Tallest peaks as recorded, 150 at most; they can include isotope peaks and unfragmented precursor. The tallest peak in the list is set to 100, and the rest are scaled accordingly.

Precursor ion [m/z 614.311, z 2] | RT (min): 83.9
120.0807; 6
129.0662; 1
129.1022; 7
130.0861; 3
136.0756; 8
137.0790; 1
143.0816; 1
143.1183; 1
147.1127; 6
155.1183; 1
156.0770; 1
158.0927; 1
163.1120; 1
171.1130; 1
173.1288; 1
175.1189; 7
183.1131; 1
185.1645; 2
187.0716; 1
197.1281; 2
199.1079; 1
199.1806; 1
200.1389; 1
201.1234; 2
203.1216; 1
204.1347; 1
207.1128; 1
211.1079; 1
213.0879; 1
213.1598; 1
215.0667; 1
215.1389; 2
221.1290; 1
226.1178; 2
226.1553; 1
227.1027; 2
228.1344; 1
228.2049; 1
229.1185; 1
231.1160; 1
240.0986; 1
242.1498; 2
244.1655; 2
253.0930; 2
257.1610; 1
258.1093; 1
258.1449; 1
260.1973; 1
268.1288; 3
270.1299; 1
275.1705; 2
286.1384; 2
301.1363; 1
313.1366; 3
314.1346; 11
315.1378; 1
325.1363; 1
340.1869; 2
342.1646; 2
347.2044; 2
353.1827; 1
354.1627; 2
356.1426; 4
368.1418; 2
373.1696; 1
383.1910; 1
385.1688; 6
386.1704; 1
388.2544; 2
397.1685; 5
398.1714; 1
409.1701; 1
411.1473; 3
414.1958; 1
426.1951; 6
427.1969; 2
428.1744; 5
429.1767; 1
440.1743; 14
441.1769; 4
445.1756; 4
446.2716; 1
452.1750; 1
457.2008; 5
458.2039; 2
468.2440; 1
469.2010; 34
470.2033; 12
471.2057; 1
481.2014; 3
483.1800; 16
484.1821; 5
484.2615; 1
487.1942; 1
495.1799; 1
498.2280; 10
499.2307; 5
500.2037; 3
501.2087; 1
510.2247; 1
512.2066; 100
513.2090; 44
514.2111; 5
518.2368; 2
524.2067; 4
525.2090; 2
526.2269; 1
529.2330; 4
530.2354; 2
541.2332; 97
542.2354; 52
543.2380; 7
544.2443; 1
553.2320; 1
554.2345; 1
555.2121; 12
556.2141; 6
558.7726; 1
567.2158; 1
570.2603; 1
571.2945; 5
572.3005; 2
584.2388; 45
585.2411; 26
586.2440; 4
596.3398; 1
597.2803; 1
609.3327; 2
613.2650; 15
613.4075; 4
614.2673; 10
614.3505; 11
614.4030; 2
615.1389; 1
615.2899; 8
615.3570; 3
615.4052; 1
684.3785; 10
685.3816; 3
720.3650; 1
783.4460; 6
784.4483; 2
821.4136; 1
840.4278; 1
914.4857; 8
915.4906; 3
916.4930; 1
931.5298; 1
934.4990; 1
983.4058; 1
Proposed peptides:
1. [+42.0106]-DGVMVLSATHR	0.25
Neutral mass: 1226.607 Da
What each peak is: 158.0927 -> y1-NH3 | 175.1189 -> y1 | 187.0716 -> a2 | 215.0667 -> b2 | 286.1384 -> a3 | 314.1346 -> b3 | 315.1378 -> b3+i | 445.1756 -> b4 | 484.2615 -> y4 | 571.2945 -> y5 | 572.3005 -> y5+i | 684.3785 -> y6 | 685.3816 -> y6+i | 783.4460 -> y7 | 784.4483 -> y7+i | 914.4857 -> y8 | 915.4906 -> y8+i | 916.4930 -> y8+2i

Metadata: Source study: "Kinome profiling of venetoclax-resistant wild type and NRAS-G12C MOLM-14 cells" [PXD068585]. The sample under study is from Homo sapiens. Recorded for this sample: strain: MOLM-14; material: cells; genotype: NRAS G12C; extract: multiplexed kinase inhibitor bead enrichment. The peptides come from proteins digested with trypsin. Run on Q Exactive HF, fragmented with HCD.